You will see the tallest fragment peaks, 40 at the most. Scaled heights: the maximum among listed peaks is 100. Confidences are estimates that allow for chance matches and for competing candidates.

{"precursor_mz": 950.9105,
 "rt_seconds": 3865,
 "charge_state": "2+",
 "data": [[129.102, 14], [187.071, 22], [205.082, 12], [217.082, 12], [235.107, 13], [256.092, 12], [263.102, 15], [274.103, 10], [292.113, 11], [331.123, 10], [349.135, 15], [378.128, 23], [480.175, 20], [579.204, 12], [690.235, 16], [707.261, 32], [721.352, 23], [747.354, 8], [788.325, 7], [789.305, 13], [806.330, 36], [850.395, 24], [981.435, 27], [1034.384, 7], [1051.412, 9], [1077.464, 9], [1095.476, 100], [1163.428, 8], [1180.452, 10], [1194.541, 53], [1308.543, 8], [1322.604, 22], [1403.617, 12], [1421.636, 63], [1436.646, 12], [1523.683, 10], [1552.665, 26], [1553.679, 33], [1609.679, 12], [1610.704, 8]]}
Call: DFDSNQVNMEKIMGSEG (confidence 99%)
Mods: none | Chemical formula: C77H121N21O31S2 | Calculated mass: 1899.7979 Da | Precursor error: +4.5 ppm | Bond coverage: 14 of 16 | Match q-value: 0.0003 | Order taken from the database: D1-F2, E16-G17
Fragment ions: 187.07 is y2-H2O, 205.08 is y2, 217.08 is int. SE, 235.11 is a2, 263.10 is b2, 274.10 is y3-H2O, 292.11 is y3, 331.12 is y4-H2O, 349.14 is y4, 378.13 is b3, 480.18 is y5, 579.20 is b5, 690.24 is b6-NH3, 707.26 is b6, 721.35 is y7, 788.33 is b7-H2O, 789.31 is b7-NH3, 806.33 is b7, 850.40 is y8, 981.44 is y9, 1034.38 is b9-NH3, 1051.41 is b9, 1077.46 is y10-H2O, 1095.48 is y10, 1163.43 is b10-NH3, 1180.45 is b10, 1194.54 is y11, 1308.54 is b11, 1322.60 is y12, 1403.62 is b12-H2O, 1421.64 is b12, 1436.65 is y13, 1523.68 is y14, 1552.67 is b13, 1553.68 is b13 13C, 1609.68 is b14

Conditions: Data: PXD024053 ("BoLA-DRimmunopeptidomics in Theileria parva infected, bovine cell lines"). Organism: Bos taurus. Digestion: none; peptides measured without protease treatment.